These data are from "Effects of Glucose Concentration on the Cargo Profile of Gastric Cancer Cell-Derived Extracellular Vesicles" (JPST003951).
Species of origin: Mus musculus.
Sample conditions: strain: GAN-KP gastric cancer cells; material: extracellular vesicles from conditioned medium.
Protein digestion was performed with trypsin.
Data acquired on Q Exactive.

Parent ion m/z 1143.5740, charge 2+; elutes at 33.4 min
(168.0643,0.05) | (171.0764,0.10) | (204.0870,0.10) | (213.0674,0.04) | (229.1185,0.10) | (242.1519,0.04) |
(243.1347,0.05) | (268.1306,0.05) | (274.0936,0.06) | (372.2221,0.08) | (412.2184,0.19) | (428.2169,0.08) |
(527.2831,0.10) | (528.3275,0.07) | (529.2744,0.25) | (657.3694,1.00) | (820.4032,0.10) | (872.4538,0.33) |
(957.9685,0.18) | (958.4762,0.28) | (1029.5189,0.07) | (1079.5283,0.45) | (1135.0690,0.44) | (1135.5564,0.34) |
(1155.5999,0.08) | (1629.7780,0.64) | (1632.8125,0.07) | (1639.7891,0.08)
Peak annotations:
- y4, 372.2221
- y5, 528.3275
- y6, 657.3694
- b2, 229.1185
- b9, 1029.5189
- b14, 1629.7780
- b16^2+, 957.9685
- precursor-17^2+, 1135.0690
- int LE, 243.1347
- b16^2+ isotope, 958.4762
Best match: VEMTLEVLNEREADERPAGK
Certainty: 0.90
Modifications: none
Formula: C95H160N28O35S
Theoretical neutral mass: 2285.1322 Da
Error: +0.6 ppm
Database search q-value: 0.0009
Source protein: Myoferlin (Myof, Q69ZN7)
Location: 1953-1972
Neutral mass: 2285.133 Da
Residues whose order the peaks leave open: V1-E2, M3-N9, E10-D14, P17-K20